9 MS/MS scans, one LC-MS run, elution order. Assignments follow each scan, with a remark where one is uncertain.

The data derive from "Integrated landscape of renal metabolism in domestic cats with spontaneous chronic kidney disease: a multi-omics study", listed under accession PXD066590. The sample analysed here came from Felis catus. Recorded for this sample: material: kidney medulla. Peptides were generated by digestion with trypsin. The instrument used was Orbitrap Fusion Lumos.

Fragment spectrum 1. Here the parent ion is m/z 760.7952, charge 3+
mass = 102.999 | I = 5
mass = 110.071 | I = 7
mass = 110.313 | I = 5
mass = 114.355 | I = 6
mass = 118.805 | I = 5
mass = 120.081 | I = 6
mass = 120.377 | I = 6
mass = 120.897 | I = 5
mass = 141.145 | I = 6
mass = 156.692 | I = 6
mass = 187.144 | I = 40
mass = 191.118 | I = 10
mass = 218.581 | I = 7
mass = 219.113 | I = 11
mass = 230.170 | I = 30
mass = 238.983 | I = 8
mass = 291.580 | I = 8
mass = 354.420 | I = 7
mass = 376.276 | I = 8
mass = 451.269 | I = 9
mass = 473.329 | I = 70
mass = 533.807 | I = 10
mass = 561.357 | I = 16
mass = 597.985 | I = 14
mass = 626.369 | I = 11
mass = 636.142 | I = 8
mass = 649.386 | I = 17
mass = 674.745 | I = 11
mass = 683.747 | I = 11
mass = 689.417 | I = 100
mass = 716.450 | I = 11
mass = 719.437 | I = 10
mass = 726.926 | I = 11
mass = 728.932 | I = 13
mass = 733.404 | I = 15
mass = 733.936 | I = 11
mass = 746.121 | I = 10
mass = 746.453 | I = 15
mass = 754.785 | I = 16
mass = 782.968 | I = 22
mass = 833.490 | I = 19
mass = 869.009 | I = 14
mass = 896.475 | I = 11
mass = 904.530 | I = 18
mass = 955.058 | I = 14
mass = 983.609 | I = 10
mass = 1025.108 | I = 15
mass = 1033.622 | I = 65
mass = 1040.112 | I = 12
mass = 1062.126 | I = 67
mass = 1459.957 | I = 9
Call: TIPITREEK(tmt)PAVTAAPK(tmt) - probable, 90%
Fragment annotation:
187.144 → a_2+
230.170 → cleaved tag
376.276 → y_1+
473.329 → y_2+
649.386 → b_9++
689.417 → y_15+++
716.450 → y_5+
754.785 → parent-H2O+++
782.968 → b_12++
833.490 → b_13++
869.009 → b_14++
904.530 → b_15++
983.609 → y_8+
1025.108 → y_15-NH3++
1033.622 → y_15++

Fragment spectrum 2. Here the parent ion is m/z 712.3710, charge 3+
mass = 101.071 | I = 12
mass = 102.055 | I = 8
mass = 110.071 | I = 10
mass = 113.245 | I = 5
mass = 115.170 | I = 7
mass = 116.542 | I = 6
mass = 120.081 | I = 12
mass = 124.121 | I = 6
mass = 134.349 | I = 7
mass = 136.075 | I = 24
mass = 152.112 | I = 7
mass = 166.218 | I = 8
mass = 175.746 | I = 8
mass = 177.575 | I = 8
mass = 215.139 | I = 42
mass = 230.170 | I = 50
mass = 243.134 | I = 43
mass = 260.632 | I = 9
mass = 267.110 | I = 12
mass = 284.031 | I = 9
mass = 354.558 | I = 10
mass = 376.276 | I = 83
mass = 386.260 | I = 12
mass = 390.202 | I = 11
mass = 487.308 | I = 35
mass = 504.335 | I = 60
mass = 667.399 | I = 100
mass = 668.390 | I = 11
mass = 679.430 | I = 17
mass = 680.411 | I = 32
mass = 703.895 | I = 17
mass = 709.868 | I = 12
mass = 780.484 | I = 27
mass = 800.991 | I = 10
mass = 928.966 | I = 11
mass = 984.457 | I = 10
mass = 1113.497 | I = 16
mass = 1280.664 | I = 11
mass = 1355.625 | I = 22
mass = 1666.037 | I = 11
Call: IEFLQSHENQEIYQK(tmt) - secure, 99%
Fragment annotation:
101.071 → imm Q
102.055 → imm E
110.071 → imm H
120.081 → imm F
136.075 → imm Y
215.139 → a_2+
230.170 → cleaved tag
243.134 → b_2+
267.110 → internal-HE
376.276 → y_1+
390.202 → b_3+
487.308 → y_2-NH3+
504.335 → y_2+
667.399 → y_3+
780.484 → y_4+
1280.664 → y_8+
1355.625 → b_11+

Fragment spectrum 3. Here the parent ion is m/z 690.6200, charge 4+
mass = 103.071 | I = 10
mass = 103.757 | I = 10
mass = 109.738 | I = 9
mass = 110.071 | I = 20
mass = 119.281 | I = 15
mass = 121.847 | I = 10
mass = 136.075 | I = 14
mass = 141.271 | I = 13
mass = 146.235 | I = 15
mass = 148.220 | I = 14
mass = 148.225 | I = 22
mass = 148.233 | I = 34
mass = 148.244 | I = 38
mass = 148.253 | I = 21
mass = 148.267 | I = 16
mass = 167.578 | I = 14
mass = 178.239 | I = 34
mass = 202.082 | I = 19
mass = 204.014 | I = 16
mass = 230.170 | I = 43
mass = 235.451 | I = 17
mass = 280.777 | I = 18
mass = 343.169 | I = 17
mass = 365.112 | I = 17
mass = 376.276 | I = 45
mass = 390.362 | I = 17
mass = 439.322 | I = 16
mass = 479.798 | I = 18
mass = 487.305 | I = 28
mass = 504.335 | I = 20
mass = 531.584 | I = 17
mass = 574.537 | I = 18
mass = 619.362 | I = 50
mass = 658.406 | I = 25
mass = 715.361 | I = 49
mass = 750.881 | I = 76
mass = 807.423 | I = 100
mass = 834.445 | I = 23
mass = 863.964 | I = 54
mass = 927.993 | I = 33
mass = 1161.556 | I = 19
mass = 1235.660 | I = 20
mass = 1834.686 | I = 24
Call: ERQEAEEAK(tmt)EALLQASQDQK(tmt) - probable, 90%
Fragment annotation:
230.170 → cleaved tag
376.276 → y_1+
487.305 → y_2-NH3+
504.335 → y_2+
619.362 → y_3+
715.361 → b_10++
750.881 → b_11++
807.423 → b_12++
863.964 → b_13++
927.993 → b_14++

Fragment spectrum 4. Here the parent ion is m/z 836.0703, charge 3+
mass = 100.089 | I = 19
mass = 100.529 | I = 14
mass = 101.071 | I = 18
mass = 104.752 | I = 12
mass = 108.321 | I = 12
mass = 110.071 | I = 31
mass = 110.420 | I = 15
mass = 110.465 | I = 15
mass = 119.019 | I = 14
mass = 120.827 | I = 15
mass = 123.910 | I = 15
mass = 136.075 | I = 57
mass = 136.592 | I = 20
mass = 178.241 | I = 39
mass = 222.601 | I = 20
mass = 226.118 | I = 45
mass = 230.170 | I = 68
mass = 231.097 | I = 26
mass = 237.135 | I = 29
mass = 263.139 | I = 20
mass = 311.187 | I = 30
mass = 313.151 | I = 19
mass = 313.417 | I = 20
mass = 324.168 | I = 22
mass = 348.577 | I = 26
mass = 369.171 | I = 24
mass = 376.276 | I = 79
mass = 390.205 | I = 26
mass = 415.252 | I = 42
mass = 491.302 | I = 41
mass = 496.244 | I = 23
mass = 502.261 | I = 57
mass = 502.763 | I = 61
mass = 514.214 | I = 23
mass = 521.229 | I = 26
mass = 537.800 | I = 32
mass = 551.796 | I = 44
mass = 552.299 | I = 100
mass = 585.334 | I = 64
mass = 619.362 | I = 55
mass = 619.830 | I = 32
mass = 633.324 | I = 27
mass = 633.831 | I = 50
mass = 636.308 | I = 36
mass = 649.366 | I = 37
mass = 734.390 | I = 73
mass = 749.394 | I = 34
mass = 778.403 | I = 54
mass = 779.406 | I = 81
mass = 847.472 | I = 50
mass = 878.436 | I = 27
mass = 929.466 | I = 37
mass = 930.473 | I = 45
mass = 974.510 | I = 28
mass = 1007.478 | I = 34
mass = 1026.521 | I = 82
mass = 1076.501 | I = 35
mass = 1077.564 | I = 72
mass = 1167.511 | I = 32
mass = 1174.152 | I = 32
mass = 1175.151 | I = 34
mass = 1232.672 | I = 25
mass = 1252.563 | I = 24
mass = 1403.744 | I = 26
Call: VHSPSGALEEC(cam)YVTEIDQDK(tmt) - secure, 99%
Fragment annotation:
101.071 → imm Q
110.071 → imm H
136.075 → imm Y
230.170 → cleaved tag
237.135 → b_2+
313.151 → internal-PSGA
324.168 → b_3+
376.276 → y_1+
491.302 → y_2+
619.362 → y_3+
636.308 → b_7+
734.390 → y_4+
749.394 → b_8+
847.472 → y_5+
878.436 → b_9+
1007.478 → b_10+
1077.564 → y_7+
1167.511 → b_11+

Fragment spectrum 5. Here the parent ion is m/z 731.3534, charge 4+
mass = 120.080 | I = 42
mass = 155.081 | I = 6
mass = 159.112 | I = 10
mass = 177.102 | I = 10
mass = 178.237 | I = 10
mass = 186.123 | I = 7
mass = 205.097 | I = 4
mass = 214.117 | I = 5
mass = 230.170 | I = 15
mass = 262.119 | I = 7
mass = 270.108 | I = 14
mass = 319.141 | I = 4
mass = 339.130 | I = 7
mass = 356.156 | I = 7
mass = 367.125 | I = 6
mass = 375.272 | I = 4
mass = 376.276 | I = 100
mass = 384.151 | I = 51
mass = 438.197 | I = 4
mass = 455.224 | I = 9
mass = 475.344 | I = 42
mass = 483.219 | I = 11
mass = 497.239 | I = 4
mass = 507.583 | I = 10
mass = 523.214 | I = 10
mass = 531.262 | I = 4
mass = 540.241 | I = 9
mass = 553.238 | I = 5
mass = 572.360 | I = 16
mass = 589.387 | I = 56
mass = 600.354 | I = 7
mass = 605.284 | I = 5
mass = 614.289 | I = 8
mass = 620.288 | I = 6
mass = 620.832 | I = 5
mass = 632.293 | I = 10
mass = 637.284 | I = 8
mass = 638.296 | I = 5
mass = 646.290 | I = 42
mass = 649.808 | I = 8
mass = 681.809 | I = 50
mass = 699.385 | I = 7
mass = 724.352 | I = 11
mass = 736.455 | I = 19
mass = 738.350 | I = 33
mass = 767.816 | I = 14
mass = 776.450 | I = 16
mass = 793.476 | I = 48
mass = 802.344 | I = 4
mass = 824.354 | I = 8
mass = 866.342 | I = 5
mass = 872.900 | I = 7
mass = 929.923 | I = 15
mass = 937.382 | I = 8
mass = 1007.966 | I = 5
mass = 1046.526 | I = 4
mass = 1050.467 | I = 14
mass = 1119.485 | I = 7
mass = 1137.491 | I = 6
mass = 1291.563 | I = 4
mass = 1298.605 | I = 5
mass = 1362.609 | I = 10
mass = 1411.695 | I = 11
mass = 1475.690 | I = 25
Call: LM(ox)YEHNLQRTAC(cam)NMTYGSFGGVK(tmt) - uncertain, 55% / LMYEHNLQRTAC(cam)NM(ox)TYGSFGGVK(tmt) - outside chance, 30%
Same sequence; the site is what is uncertain.
Fragment annotation, assuming the first:
120.080 → imm F
214.117 → internal-GGV
230.170 → cleaved tag
262.119 → internal-FGG
376.276 → y_1+
475.344 → y_2+
572.360 → y_4-NH3+
589.387 → y_4+
736.455 → y_5+
1050.467 → b_17++

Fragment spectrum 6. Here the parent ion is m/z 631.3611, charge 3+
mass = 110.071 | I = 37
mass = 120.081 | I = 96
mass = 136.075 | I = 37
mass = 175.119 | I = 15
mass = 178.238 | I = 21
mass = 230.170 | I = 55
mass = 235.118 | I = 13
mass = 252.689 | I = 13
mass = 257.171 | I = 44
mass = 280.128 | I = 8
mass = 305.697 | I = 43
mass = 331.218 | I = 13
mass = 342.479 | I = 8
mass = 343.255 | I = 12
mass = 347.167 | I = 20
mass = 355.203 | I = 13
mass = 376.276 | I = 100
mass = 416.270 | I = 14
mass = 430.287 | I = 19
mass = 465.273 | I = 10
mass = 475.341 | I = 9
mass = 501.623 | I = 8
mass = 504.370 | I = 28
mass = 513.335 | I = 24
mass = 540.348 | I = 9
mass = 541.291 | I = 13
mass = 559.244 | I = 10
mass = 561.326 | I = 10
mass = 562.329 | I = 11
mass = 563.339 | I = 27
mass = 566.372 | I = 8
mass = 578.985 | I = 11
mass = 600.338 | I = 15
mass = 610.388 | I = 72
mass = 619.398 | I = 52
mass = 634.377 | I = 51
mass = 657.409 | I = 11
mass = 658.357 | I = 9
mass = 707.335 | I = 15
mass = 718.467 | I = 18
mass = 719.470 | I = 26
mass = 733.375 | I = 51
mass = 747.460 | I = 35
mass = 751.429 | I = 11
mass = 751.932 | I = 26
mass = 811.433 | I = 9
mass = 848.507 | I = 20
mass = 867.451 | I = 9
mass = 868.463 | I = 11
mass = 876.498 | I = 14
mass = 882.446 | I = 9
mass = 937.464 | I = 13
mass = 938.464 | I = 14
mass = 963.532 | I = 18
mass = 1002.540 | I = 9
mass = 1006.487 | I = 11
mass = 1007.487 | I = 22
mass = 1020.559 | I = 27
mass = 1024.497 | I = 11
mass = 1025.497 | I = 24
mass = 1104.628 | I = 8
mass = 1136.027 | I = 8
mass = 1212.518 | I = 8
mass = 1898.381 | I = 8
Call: (tmt)-SVFALTN(deam)GVYPHK(tmt) - probable, 90%
Fragment annotation:
110.071 → imm H
120.081 → imm F
136.075 → imm Y
230.170 → cleaved tag
235.118 → internal-PH
257.171 → y_2++
305.697 → y_3++
376.276 → y_1+
416.270 → b_2+
465.273 → y_6++
513.335 → y_2+
563.339 → b_3+
610.388 → y_3+
634.377 → b_4+
747.460 → b_5+
848.507 → b_6+
963.532 → b_7+
1002.540 → b_8-H2O+
1020.559 → b_8+

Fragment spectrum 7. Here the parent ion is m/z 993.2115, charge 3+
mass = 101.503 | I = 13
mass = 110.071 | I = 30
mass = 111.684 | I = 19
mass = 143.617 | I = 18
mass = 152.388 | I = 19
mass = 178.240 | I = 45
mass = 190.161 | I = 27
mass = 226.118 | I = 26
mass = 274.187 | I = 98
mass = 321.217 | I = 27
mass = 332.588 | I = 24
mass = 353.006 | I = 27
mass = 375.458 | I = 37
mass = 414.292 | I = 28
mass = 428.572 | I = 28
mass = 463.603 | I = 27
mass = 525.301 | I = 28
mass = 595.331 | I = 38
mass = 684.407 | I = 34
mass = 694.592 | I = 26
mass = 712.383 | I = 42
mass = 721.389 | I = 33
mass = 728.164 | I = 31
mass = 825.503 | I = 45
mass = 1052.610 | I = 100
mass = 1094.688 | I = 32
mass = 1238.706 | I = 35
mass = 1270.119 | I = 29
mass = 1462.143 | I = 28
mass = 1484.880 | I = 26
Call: (tmt)-AIPTVNHSGTFSPQASVPATVPVVDVR at M+2 - probable, 90%
Fragment annotation:
110.071 → imm H
226.118 → internal-PQ
274.187 → y_2+
414.292 → b_2+
525.301 → b_8++
595.331 → b_10-H2O++
684.407 → y_6+
712.383 → b_12-H2O++
721.389 → b_12++
825.503 → b_6+
1052.610 → y_10+
1238.706 → y_12+

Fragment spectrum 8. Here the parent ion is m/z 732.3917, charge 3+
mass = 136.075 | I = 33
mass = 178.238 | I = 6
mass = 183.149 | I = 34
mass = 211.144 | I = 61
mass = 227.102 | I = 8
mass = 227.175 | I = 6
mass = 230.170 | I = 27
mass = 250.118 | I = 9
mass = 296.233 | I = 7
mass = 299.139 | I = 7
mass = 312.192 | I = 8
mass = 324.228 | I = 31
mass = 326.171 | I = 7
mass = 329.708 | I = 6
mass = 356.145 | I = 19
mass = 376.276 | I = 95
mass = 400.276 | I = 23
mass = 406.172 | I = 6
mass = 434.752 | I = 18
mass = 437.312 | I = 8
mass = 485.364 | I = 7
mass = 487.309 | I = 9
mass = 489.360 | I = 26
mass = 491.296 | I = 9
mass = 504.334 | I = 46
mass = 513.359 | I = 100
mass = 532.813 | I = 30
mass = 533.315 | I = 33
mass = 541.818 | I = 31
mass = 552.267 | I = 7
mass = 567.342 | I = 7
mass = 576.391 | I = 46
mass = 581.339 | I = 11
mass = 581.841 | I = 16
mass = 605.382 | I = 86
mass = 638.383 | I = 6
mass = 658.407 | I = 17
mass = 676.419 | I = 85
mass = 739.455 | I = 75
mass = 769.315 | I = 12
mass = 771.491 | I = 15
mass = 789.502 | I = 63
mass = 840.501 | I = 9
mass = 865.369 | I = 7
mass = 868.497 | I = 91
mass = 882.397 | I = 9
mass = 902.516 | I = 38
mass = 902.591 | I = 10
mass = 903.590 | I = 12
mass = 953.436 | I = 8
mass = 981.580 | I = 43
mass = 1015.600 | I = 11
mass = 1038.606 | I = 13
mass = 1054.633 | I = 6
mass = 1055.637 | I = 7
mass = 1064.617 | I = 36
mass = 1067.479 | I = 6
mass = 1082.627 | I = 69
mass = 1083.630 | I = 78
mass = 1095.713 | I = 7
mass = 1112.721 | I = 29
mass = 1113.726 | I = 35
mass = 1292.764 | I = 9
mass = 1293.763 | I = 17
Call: NYQEYALANIIYYSLK(tmt) - secure, 99%
Fragment annotation:
136.075 → imm Y
230.170 → cleaved tag
250.118 → a_2+
376.276 → y_1+
406.172 → b_3+
489.360 → y_2+
576.391 → y_3+
739.455 → y_4+
769.315 → b_6+
865.369 → b_7-NH3+
882.397 → b_7+
902.516 → y_5+
953.436 → b_8+
1015.600 → y_6+
1067.479 → b_9+

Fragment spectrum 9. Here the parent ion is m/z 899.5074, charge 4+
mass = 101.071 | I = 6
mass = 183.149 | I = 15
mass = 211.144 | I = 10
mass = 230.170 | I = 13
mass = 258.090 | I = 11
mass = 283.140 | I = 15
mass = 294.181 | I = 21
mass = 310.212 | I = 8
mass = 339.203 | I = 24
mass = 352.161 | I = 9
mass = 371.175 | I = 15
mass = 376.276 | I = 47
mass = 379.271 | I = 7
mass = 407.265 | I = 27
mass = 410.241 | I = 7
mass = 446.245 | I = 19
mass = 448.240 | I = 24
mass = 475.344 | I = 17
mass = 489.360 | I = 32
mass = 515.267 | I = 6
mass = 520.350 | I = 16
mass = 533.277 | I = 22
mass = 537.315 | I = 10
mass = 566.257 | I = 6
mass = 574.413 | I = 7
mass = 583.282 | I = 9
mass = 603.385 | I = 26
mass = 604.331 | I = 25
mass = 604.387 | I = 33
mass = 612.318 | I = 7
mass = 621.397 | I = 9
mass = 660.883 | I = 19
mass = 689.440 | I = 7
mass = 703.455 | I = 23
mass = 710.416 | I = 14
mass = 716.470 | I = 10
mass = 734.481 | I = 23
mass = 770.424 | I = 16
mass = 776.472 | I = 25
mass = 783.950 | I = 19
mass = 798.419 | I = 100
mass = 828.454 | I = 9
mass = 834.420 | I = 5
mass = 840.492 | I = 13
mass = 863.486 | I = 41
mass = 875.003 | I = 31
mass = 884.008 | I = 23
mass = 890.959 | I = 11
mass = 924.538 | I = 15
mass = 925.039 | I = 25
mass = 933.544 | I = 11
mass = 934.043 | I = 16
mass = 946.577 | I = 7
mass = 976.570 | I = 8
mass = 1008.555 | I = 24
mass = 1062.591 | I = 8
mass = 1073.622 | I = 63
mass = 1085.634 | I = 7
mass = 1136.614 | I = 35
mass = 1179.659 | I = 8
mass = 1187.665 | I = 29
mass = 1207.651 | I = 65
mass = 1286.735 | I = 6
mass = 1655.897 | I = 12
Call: (tmt)-GLYGIK(tmt)DDVFLSVPC(cam)ILGQN(deam)GISDVVK(tmt) - probable, 85%
Fragment annotation:
101.071 → imm Q
230.170 → cleaved tag
371.175 → internal-PC(cam)I
376.276 → y_1+
475.344 → y_2+
574.413 → y_3+
660.883 → b_8++
689.440 → y_4+
710.416 → b_9++
776.472 → y_5+
783.950 → b_10++
840.492 → b_11++
875.003 → b_12-H2O++
884.008 → b_12++
924.538 → b_13-H2O++
925.039 → b_13-H2O++ 13C
933.544 → b_13++
934.043 → b_13++ 13C
946.577 → y_7+